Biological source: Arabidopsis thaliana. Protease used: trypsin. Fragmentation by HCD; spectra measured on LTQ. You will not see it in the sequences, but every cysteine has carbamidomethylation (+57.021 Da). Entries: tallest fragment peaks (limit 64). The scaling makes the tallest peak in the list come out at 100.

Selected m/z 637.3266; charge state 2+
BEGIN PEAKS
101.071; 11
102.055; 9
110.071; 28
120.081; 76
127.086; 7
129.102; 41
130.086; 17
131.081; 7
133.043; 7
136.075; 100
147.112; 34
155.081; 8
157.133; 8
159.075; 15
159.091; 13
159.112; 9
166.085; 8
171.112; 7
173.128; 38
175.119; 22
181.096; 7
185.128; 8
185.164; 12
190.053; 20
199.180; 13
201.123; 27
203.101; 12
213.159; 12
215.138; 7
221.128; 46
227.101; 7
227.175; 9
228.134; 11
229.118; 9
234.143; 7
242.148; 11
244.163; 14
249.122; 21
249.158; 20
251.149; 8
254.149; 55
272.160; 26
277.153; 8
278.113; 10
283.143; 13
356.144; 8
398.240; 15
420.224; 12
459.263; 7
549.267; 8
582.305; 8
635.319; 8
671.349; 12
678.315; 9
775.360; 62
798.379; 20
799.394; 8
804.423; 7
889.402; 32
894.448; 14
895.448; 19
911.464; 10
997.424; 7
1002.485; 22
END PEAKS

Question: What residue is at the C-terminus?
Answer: K = lysine.

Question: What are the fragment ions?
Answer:
ion	m/z
y(1) +K	147.112
y(3) +SW	420.224
y(4) +E	549.267
y(6) +PE	775.360
y(7) +N	889.402
y(8) +L	1002.485
b(2) +AS	159.075
b(3) +I	272.160
y(1)-H2O	129.102
y(1)-NH3	130.086
b(3)-H2O	254.149
a(2)	131.081
a(3)	244.163
internal PEE	356.144
E immonium	102.055
W immonium	159.091

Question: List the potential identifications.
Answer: ASILNPEESWK, near certain

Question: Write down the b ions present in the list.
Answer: b2 and b3.

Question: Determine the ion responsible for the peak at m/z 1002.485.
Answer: Identity of m/z 1002.485: y(8) - the last 8 residues (LNPEESWK), charge 1+.

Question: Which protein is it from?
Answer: Disease resistance protein RPH8A (RPH8A, P59584), residues 318 to 328 (not unique: other genes encoding it, 21).

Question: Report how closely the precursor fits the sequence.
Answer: Computed m/z 637.3248, giving +2.8 ppm error.